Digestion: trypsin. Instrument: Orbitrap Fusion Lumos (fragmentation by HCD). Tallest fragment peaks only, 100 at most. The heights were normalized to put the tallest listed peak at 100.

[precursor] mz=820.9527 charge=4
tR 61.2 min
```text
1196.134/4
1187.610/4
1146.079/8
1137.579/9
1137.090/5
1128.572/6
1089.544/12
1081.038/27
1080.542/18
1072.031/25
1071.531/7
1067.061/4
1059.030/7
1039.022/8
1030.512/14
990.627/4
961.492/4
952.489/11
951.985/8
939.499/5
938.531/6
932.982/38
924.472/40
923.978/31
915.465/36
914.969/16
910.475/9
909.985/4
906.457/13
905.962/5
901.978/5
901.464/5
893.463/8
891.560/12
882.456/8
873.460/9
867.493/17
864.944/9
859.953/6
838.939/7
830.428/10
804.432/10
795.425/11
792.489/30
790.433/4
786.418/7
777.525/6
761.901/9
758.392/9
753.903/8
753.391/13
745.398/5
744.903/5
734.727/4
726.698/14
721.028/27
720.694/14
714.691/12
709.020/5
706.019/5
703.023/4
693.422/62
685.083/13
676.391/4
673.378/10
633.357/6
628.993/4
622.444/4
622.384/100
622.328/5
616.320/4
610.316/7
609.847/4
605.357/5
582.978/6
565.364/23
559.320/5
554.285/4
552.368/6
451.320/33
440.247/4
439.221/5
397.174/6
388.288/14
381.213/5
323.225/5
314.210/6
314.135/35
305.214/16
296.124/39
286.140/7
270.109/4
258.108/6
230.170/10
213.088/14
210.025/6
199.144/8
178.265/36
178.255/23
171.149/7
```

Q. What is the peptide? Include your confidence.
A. QEPPK[TMTpro]IHLDC[Carbamidomethyl]PGSTPDTIVVVAGNK[TMTpro]
Est. probability: 99%
Close rivals: none

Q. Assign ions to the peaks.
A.
internal-VV-28: 171.149
internal-VV: 199.144
internal-PD: 213.088
b2: 258.108
internal-STP: 286.140
internal-TPD-18: 296.124
tag ion: 305.214
internal-TPD: 314.135
internal-TIV: 314.210
y1: 451.320
b7-17^2: 559.320
y2: 565.364
y3-17: 605.357
b14^3: 622.328
y3: 622.384
b9-17^2: 673.378
y4-17: 676.391
y4: 693.422
b17^3: 726.698
b10-17^2: 753.391
b10^2: 761.901
y5: 792.489
b12^2: 838.939
b5-17: 867.493
b13-18^2: 873.460
b13^2: 882.456
y6: 891.560
b14-18^2: 923.978
b14-17^2: 924.472
b14^2: 932.982
y7: 990.627
b16-17^2: 1030.512
b16^2: 1039.022
b17-18^2: 1080.542
b17-17^2: 1081.038
b17^2: 1089.544
b18-18^2: 1137.090
b18-17^2: 1137.579
b18^2: 1146.079